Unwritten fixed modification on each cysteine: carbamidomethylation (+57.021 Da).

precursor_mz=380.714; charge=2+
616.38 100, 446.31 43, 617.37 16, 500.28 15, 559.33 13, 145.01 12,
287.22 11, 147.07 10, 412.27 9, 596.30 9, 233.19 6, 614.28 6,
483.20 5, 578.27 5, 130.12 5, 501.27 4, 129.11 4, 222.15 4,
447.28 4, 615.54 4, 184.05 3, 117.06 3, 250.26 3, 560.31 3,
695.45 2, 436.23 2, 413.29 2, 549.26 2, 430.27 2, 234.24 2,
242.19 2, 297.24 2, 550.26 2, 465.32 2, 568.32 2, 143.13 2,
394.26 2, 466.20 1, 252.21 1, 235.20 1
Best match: GSGIDALK
ID confidence: very high
Molecular formula: C32H57N9O12 | Calculated mass: 759.4127 Da | Share of listed intensity explained: 79% | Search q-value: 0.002 | Protein: Small ribosomal subunit protein uS3 (rpsC, Q6MJ20) | Location: 81-88 | Neutral mass: 759.413 Da | Residues whose order the peaks leave open: G1-S2, D5-L7
Peak labels:
* 117.06 = a2
* 129.11 = y1-H2O
* 130.12 = y1-NH3
* 145.01 = b2
* 147.07 = y1
* 184.05 = b3-H2O
* 287.22 = a4
* 412.27 = b5-H2O
* 413.29 = b5-H2O 13C
* 446.31 = y4
* 447.28 = y4 13C
* 483.20 = b6-H2O
* 559.33 = y5
* 560.31 = y5 13C
* 596.30 = b7-H2O
* 614.28 = b7
* 616.38 = y6
* 617.37 = y6 13C

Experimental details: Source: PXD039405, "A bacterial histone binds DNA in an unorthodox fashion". Sample conditions: organism: Bdellovibrio bacteriovorus; material: cells; extract: sucrose gradient top fraction (soluble cytosolic proteins); method: LTQ Orbitrap Velos, CID, 120 min stepped gradient. The peptides result from digestion with trypsin. Fragment ions were generated by CID. Expect fragment mass errors of up to 0.5 m/z.